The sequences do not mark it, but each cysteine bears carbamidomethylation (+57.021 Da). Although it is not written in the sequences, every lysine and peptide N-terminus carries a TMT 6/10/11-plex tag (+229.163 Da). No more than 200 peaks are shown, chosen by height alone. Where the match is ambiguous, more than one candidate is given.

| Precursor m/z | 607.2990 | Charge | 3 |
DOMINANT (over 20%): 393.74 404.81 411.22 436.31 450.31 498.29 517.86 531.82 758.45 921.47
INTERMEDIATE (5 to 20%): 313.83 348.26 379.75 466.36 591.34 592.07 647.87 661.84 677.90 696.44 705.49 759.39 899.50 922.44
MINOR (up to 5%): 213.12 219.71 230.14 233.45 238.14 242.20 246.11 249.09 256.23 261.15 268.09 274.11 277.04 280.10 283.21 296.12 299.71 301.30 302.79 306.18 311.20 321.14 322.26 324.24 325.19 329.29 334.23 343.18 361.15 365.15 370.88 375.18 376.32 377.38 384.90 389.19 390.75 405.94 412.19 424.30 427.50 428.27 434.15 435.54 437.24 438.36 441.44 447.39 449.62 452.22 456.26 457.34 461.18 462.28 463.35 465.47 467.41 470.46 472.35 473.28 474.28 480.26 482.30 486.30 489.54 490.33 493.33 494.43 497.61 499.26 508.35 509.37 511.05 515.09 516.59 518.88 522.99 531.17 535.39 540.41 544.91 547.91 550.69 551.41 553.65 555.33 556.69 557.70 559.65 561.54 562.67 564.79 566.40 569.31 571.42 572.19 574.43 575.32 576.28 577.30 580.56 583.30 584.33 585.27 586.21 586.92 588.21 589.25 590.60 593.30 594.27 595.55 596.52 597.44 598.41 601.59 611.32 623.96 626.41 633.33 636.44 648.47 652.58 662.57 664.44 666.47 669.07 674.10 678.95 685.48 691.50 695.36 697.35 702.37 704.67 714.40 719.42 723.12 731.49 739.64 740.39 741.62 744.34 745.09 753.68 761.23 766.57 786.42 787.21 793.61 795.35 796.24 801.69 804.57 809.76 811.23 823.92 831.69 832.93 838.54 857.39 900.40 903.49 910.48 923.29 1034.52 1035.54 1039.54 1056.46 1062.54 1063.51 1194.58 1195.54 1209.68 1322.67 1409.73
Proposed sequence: VHCCLYFISPTGH
Confidence: 99%
Molecular formula: C79[13C]4H123N20[15N]O21S2; Calculated monoisotopic mass: 1818.8748 Da; Cleavages seen: 9 of 12; Source protein: Neuronal-specific septin-3 (SEPTIN3, Q9UH03); Cleavage: one end was not made by the enzyme; Residues the ladder does not order: V1-H2, F7-I8, P10-T11
Ion assignments: 213.12 = y2; 411.22 = y4; 498.29 = y5; 758.45 = y7; 379.75 = y7²⁺; 921.47 = y8; 1034.52 = y9; 517.86 = y9²⁺; 677.90 = y11²⁺; 466.36 = b2; 626.41 = b3; 313.83 = b3²⁺; 786.42 = b4; 393.74 = b4²⁺; 899.50 = b5; 450.31 = b5²⁺; 1062.54 = b6; 531.82 = b6²⁺; 661.84 = b8²⁺; 705.49 = b9²⁺; 832.93 = b12²⁺; 480.26 = y5-H2O; 696.44 = b9-H2O²⁺; 823.92 = b12-H2O²⁺; 598.41 = a3; 412.19 = y4 isotope; 467.41 = b2 isotope; 499.26 = y5 isotope; 759.39 = y7 isotope; 900.40 = b5 isotope; 922.44 = y8 isotope; 1035.54 = y9 isotope; 1063.51 = b6 isotope

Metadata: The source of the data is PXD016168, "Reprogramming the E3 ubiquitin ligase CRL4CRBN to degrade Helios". The biological material was derived from Homo sapiens. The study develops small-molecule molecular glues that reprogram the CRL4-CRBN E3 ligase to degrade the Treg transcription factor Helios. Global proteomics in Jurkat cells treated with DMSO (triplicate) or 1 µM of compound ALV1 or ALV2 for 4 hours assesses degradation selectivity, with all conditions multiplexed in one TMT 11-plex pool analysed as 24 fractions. Sample conditions: run type: fraction series; strain: Jurkat; material: cells; health: T-cell acute lymphoblastic leukemia cell line; time: 4 hours; tmt channels: vehicle (DMSO) x3, ALV1 1 µM, ALV2 1 µM; fraction: 22. enzyme=trypsin. Instrument: Orbitrap Fusion Lumos, CID. Expect fragment mass errors of up to 0.5 m/z.